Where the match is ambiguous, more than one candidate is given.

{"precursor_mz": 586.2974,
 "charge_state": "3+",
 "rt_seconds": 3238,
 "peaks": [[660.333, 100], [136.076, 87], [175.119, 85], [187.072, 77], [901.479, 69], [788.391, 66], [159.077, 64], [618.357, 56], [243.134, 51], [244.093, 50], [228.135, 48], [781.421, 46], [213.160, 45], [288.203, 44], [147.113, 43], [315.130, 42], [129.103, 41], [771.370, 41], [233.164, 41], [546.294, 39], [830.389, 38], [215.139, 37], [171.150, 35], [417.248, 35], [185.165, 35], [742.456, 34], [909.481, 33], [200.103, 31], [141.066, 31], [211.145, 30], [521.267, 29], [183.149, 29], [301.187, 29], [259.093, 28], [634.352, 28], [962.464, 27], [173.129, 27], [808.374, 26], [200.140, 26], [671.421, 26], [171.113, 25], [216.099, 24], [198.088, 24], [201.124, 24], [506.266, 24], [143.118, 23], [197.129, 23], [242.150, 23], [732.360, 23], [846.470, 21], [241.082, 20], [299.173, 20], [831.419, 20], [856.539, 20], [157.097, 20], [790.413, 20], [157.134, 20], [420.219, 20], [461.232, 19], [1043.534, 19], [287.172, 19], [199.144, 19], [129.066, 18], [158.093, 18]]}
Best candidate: GEQEIVAQ[Deamidated]LQNEEIR
Estimated confidence: moderate
Alternatives: GEQEIVAQLQNEEIR selected as M+1, very weak; GEQ[Deamidated]EIVAQLQNEEIR, very weak
Observed mass: 1755.870 Da
Matched peaks for the first candidate:
y1-NH3 158.093
a2 159.077
y1 175.119
b2 187.072
y2 288.203
b3 315.130
y3 417.248
y4 546.294
y5 660.333
y6-NH3 771.370
y6 788.391
y7 901.479

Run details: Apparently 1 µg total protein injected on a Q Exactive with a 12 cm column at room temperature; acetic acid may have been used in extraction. Proteins were proteolysed with trypsin. The technique used to fragment the peptides was HCD.